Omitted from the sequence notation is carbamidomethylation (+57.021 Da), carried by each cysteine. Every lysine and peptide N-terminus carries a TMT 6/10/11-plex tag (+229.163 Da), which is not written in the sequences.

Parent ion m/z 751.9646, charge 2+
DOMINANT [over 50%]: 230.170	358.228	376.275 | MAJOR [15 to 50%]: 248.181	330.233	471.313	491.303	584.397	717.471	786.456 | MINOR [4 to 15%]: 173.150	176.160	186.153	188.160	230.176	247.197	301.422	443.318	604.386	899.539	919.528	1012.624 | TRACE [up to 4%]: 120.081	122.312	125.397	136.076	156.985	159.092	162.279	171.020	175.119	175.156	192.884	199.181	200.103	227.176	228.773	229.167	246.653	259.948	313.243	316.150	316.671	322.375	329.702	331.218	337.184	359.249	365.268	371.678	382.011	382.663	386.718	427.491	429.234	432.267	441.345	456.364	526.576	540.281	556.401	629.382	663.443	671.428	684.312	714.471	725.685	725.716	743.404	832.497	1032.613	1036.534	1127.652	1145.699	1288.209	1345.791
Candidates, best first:
1. QLLSDLIDK 99%
Mods: only the fixed ones
Molecular formula: C62[13C]8H121N13[15N]2O20
Mass error: +1.7 ppm
Bond coverage: 8 of 8
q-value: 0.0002
Protein match: Plexin-A2 (Plxna2, P70207)
Organism: Mus musculus
Precursor neutral mass: 1501.915 Da
Order not fixed by the main ion series: none
Peak assignments:
199.181,int LL-CO
227.176,int LL
230.170,cleaved tag
316.150,int LSD
330.233,a1
358.228,b1
359.249,y1-NH3
376.275,y1
429.234,int LLSD
443.318,a2
471.313,b2
491.303,y2
556.401,a3
584.397,b3
604.386,y3
671.428,b4
717.471,y4
786.456,b5
832.497,y5
899.539,b6
919.528,y6
1012.624,b7
1032.613,y7
1127.652,b8
1145.699,y8

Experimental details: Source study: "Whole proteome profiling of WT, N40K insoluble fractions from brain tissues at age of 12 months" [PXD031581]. Species of origin: Mus musculus. Sample conditions: run type: fraction series; material: hippocampus; time: 12 months of age; extract: RIPA-insoluble fraction (8 M urea, 2% SDS); tmt mix: wild type and N40K transgenic; fraction: 25. The peptides come from proteins digested with trypsin. Which instrument and fragmentation? Q Exactive HF and HCD.